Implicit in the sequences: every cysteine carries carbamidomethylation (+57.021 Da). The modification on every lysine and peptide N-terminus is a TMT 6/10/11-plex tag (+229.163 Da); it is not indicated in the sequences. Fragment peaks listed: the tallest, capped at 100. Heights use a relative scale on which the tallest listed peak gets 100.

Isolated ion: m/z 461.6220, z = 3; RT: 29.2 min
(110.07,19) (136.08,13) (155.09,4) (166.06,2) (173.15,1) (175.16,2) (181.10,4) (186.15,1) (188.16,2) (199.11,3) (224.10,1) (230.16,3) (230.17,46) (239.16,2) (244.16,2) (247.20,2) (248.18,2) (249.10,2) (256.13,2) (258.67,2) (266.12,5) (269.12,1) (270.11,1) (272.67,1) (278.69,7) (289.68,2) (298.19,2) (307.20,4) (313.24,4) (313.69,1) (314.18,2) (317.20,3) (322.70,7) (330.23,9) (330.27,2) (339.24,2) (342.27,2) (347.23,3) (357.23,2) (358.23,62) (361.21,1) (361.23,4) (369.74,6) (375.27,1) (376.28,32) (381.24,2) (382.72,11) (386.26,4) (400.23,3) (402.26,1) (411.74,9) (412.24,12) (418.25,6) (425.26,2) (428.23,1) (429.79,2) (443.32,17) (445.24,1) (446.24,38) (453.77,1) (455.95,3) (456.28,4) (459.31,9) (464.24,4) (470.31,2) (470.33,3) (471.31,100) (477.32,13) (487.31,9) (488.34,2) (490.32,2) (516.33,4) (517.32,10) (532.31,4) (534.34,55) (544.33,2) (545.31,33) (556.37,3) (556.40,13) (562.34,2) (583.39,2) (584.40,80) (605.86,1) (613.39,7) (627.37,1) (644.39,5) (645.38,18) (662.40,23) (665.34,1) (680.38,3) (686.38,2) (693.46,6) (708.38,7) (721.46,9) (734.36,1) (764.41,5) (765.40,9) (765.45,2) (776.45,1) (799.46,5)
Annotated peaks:
  376.28 y1 +K
  477.32 y2 +T
  239.16 y2^2+
  534.34 y3 +G
  662.40 y4 +Q
  799.46 y5 +H
  400.23 y5^2+
  358.23 b1 +Q
  471.31 b2 +L
  584.40 b3 +I
  721.46 b4 +H
  361.23 b4^2+
  425.26 b5^2+ +Q
  453.77 b6^2+ +G
  459.31 y2-18
  230.16 y2-18^2+
  516.33 y3-18
  517.32 y3-17
  258.67 y3-18^2+
  644.39 y4-18
  645.38 y4-17
  322.70 y4-18^2+
  330.23 a1
  443.32 a2
  556.40 a3
  693.46 a4
  455.95 parent-17^3+
  266.12 HQ internal
  110.07 H immonium
  230.17 tag ion
  456.28 parent-17^3+ isotope
Candidate: QLIHQGTK (0.99)
Calculated mass: 1381.8447 Da
Mass error: -0.4 ppm
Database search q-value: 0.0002
Measured neutral mass: 1381.844 Da
Peptide ends: one end was not made by the enzyme

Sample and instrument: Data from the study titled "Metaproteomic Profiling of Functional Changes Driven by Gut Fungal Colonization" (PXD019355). This one is from Mus musculus. Experimental condition: material: jejunal tissue. The peptides result from digestion with trypsin. Precursors were fragmented using HCD; instrument: Orbitrap Fusion Lumos.